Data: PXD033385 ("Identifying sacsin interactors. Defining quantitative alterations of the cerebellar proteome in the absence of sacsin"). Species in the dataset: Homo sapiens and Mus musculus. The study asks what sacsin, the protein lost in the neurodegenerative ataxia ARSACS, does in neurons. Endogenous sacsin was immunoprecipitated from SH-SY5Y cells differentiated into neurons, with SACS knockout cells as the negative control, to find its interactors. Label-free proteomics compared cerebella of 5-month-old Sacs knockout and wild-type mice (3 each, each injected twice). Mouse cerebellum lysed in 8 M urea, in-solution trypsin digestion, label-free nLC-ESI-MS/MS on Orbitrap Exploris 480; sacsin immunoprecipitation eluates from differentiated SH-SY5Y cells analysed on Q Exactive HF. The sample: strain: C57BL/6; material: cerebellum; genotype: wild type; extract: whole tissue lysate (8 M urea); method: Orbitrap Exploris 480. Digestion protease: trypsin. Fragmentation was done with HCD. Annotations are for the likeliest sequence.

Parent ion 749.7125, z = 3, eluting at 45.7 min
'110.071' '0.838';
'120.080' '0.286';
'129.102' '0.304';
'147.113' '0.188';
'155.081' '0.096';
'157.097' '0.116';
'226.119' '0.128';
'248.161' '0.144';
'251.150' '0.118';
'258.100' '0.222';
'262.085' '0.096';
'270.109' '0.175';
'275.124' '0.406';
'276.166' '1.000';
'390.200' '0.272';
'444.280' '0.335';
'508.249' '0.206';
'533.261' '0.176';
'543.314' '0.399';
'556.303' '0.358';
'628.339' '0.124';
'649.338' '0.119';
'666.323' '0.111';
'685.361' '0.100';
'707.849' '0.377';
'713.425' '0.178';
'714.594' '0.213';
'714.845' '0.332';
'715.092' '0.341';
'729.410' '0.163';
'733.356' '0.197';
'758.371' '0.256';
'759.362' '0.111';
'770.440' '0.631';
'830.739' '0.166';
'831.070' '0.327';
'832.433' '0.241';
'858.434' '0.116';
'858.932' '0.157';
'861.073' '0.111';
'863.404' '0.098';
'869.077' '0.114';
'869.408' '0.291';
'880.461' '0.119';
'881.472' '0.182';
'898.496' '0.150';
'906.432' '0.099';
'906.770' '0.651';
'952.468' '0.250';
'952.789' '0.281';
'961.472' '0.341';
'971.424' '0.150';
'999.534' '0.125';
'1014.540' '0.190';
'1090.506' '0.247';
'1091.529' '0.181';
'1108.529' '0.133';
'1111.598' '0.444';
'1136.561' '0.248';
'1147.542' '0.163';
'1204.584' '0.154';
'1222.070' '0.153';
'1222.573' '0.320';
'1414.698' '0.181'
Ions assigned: 110.071: immonium H, 120.080: immonium F, 129.102: y1-H2O, 147.113: y1, 226.119: internal GAP, 251.150: b2, 270.109: internal PGD, 508.249: b4, 533.261: b9^2+, 543.314: y5, 556.303: y11^2+, 729.410: y7, 733.356: b6, 863.404: b7-NH3, 1014.540: y10, 1111.598: y11, 1136.561: b10
Top hit: LHEQPQFQGAPGDLSVPAVEK
Est. probability: 90%
Molecular formula: C100H155N27O32
Calculated mass: 2246.1331 Da
Error: -7.8 ppm
Intensity explained: 29%
Bond coverage: 9 of 20
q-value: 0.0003
Source protein: Regulating synaptic membrane exocytosis protein 2 (Rims2, Q9EQZ7)
Neutral mass: 2246.116 Da